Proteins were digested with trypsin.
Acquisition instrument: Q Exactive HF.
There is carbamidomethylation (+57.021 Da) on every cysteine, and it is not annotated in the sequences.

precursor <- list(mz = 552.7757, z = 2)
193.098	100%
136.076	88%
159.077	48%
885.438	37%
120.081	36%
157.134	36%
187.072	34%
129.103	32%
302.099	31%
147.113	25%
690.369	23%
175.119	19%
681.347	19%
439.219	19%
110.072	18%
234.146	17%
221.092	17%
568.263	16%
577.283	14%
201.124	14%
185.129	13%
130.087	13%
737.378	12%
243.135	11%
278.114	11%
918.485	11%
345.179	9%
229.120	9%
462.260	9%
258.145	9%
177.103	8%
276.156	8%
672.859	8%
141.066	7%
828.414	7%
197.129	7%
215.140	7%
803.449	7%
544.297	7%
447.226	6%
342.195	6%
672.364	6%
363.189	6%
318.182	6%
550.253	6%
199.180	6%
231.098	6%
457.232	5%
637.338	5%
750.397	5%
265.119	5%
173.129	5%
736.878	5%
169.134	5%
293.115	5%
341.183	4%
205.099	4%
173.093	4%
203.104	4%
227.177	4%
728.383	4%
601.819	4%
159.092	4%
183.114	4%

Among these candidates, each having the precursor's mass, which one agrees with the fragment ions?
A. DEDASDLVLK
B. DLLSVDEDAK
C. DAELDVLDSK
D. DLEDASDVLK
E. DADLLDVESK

Final answer: E, DADLLDVESK. Match counts for b and y ions: 1 for A, 2 for B, 5 for C, 2 for D and 10 for E.

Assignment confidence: 0.99
Fragment ions: 129.10 = y1-H2O, 130.09 = y1-NH3, 147.11 = y1, 159.08 = a2, 187.07 = b2, 234.15 = y2, 302.10 = b3, 345.18 = y3-H2O, 363.19 = y3, 457.23 = internal DLLD, 462.26 = y4, 577.28 = y5, 672.36 = y6-H2O, 690.37 = y6, 803.45 = y7, 918.49 = y8